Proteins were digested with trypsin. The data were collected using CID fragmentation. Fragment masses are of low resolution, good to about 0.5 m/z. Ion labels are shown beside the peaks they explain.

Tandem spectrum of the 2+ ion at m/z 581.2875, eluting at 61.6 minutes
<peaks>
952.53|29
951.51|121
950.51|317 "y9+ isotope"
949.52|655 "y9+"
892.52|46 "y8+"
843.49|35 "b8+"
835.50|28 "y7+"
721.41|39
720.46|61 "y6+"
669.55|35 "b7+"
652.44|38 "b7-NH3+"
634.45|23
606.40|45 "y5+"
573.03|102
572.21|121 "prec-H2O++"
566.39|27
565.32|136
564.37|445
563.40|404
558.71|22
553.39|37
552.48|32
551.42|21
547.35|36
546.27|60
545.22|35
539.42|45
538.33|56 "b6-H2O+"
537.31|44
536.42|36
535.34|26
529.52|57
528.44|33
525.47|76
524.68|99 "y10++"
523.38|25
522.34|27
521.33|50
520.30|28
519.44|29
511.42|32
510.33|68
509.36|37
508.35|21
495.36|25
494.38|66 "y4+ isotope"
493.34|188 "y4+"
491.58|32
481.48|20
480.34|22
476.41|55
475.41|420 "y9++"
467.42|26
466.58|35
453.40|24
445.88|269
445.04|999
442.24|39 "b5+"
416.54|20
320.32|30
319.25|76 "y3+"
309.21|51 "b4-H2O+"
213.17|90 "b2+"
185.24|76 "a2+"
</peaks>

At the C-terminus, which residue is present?
R (arginine).

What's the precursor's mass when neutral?
It comes to 1160.560 Da, via (m/z − 1.00728) × 2.

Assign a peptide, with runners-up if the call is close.
1. LVGGDNLC[Propionamide]SGR [0.90]

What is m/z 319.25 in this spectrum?
m/z 319.25: y3+, the last 3 residues (SGR), charge 1+.

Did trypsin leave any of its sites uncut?
Zero missed sites.

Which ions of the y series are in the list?
y3, y4, y5, y6, y7, y8, y9 and y10.